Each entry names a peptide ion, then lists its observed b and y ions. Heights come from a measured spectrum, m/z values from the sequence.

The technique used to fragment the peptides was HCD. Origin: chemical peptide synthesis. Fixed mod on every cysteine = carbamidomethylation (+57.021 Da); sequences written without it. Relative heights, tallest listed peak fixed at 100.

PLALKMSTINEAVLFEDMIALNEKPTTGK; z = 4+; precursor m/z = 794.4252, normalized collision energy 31
- 147.113 (18) = y1+
- 204.134 (19) = y2+
- 211.144 (49) = b2+
- 282.181 (42) = b3+
- 305.182 (15) = y3+
- 395.265 (21) = b4+
- 494.277 (6) = y9++
- 503.282 (100) = y5+
- 523.360 (10) = b5+
- 529.796 (14) = y10++
- 535.307 (13) = b10++
- 586.338 (17) = y11++
- 599.829 (34) = b11++
- 631.377 (25) = y6+
- 635.347 (46) = b12++
- 651.858 (11) = y12++
- 654.401 (12) = b6+
- 684.881 (10) = b13++
- 709.371 (21) = y13++
- 741.423 (11) = b14++
- 760.420 (11) = y7+
- 773.893 (21) = y14++
- 842.480 (10) = b8+
- 847.427 (60) = y15++
- 874.463 (52) = y8+
- 891.473 (5) = b24+++
- 903.969 (36) = y16++
- 927.478 (5) = y25+++
- 953.503 (22) = y17++
- 955.565 (19) = b9+
- 957.506 (9) = b26+++
- 987.547 (37) = y9+
- 989.022 (12) = y18++
- 1053.543 (7) = y19++
- 1058.584 (82) = y10+
- 1069.607 (7) = b10+
- 1171.668 (20) = y11+
- 1261.146 (4) = y23++
- 1269.687 (10) = b12+
- 1302.709 (10) = y12+
- 1368.755 (7) = b13+
- 1417.736 (10) = y13+

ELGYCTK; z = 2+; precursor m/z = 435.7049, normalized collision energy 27
- 147.113 (10) = y1+
- 243.134 (4) = b2+
- 248.160 (18) = y2+
- 286.131 (4) = y4++
- 314.642 (8) = y5++
- 371.184 (3) = y6++
- 408.191 (46) = y3+
- 571.254 (13) = y4+
- 628.276 (100) = y5+
- 741.360 (4) = y6+

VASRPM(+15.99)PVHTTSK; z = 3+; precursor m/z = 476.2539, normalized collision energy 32
- 147.113 (8) = y1+
- 171.113 (14) = b2+
- 234.145 (8) = y2+
- 287.153 (4) = y5++
- 329.671 (6) = b6++
- 335.193 (8) = y3+
- 414.246 (3) = b4+
- 436.240 (12) = y4+
- 507.258 (6) = y9++
- 546.785 (3) = b10++
- 573.299 (19) = y5+
- 585.308 (3) = y10++
- 628.824 (57) = y11++
- 658.334 (8) = b6+
- 664.343 (100) = y12++
- 755.387 (4) = b7+
- 769.420 (6) = y7+
- 854.455 (4) = b8+
- 1013.508 (4) = y9+

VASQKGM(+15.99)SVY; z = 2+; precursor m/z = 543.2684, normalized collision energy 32
- 171.113 (100) = b2+
- 182.081 (96) = y1+
- 258.145 (8) = b3+
- 281.150 (10) = y2+
- 359.681 (5) = b7++
- 368.182 (5) = y3+
- 386.203 (6) = b4+
- 403.197 (11) = b8++
- 458.216 (4) = y8++
- 514.298 (8) = b5+
- 571.320 (3) = b6+
- 700.333 (21) = y6+
- 718.355 (16) = b7+
- 805.387 (50) = b8+
- 828.392 (4) = y7+
- 904.456 (15) = b9+
- 915.424 (59) = y8+
- 986.461 (24) = y9+

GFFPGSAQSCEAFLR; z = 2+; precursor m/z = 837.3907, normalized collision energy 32
- 175.119 (9) = y1+
- 205.097 (14) = b2+
- 288.203 (4) = y2+
- 352.166 (4) = b3+
- 435.271 (6) = y3+
- 506.309 (7) = y4+
- 635.351 (4) = y5+
- 661.812 (100) = y12++
- 735.346 (16) = y13++
- 795.382 (9) = y6+
- 882.414 (26) = y7+
- 1010.472 (18) = y8+
- 1081.510 (14) = y9+
- 1168.542 (10) = y10+
- 1225.563 (18) = y11+
- 1322.616 (41) = y12+
- 1469.684 (1) = y13+

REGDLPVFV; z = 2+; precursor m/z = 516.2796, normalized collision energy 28
- 118.086 (7) = y1+
- 265.155 (42) = y2+
- 334.672 (17) = b6++
- 384.206 (2) = b7++
- 457.740 (1) = b8++
- 458.199 (8) = b4+
- 461.276 (2) = y4+
- 571.283 (33) = b5+
- 767.405 (100) = b7+
- 914.473 (16) = b8+

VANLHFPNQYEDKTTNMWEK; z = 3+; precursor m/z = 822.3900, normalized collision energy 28
- 147.113 (30) = y1+
- 171.113 (10) = b2+
- 276.155 (20) = y2+
- 285.156 (40) = b3+
- 398.240 (10) = b4+
- 462.235 (20) = y3+
- 511.264 (10) = b9++
- 519.258 (20) = y8++
- 535.299 (30) = b5+
- 576.771 (20) = y9++
- 682.367 (50) = b6+
- 808.366 (20) = y6+
- 892.401 (100) = y14++
- 909.413 (30) = y7+
- 965.936 (70) = y15++
- 1002.468 (10) = b17++
- 1021.521 (10) = b9+
- 1034.465 (70) = y16++
- 1037.508 (20) = y8+
- 1148.029 (10) = y18++
- 1152.535 (20) = y9+
- 1281.578 (10) = y10+

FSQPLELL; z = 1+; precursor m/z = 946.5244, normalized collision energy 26
- 363.166 (6) = b3+
- 374.229 (3) = y3+
- 460.219 (5) = b4+
- 573.303 (11) = b5+
- 584.365 (100) = y5+
- 702.346 (25) = b6+
- 712.424 (7) = y6+
- 815.430 (23) = b7+

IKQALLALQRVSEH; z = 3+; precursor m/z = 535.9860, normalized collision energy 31
- 156.077 (49) = y1+
- 242.186 (34) = b2+
- 285.119 (5) = y2+
- 370.245 (19) = b3+
- 372.151 (8) = y3+
- 434.735 (5) = y7++
- 441.282 (4) = b4+
- 470.254 (13) = y8++
- 471.220 (3) = y4+
- 526.796 (20) = y9++
- 554.366 (4) = b5+
- 568.369 (1) = b10++
- 583.338 (22) = y10++
- 618.857 (56) = y11++
- 627.321 (5) = y5+
- 667.450 (1) = b6+
- 682.886 (100) = y12++
- 725.941 (3) = b13++
- 746.933 (14) = y13++
- 755.379 (11) = y6+
- 868.464 (11) = y7+
- 939.501 (18) = y8+
- 1052.585 (10) = y9+
- 1165.669 (5) = y10+
- 1236.706 (1) = y11+

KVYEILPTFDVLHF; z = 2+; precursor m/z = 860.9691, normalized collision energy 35
- 228.171 (13) = b2+
- 303.145 (100) = y2+
- 391.234 (9) = b3+
- 416.229 (21) = y3+
- 488.250 (3) = y8++
- 515.298 (9) = y4+
- 520.277 (13) = b4+
- 630.325 (5) = y5+
- 633.361 (21) = b5+
- 746.445 (21) = b6+
- 777.393 (3) = y6+
- 878.441 (3) = y7+
- 975.493 (35) = y8+
- 1088.578 (12) = y9+
- 1201.662 (4) = y10+
- 1206.641 (4) = b10+
- 1305.709 (3) = b11+
- 1330.704 (3) = y11+
- 1418.793 (2) = b12+
- 1493.767 (2) = y12+

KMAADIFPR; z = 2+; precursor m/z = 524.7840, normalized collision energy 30
- 175.119 (4) = y1+
- 260.143 (9) = b2+
- 272.172 (8) = y2+
- 331.180 (5) = b3+
- 402.217 (4) = b4+
- 419.240 (8) = y3+
- 517.244 (6) = b5+
- 532.324 (33) = y4+
- 630.328 (3) = b6+
- 647.351 (16) = y5+
- 718.388 (25) = y6+
- 777.396 (2) = b7+
- 789.425 (100) = y7+
- 920.466 (84) = y8+